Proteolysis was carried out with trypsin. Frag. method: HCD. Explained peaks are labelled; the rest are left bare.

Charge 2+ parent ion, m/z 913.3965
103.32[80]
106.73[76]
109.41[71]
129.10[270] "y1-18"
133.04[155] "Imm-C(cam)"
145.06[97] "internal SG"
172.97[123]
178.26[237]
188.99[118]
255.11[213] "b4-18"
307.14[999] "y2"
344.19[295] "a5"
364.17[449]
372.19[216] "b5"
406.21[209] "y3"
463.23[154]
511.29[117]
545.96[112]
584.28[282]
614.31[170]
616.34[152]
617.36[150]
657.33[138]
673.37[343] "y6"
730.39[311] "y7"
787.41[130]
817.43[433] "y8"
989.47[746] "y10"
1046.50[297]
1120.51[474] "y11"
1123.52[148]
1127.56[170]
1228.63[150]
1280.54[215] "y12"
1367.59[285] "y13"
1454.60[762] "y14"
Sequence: GASGVSSC(cam)MGDSGGPLVC(cam)K
Confidence: firm
Competing matches: -
Mods: carbamidomethylation on C8 and carbamidomethylation on C18; Explained intensity: 64%; Measured neutral mass: 1824.778 Da; Specificity: one end was not made by the enzyme; Residues the ladder does not order: G1-V5, G10-D11, G14-L16, C18-K19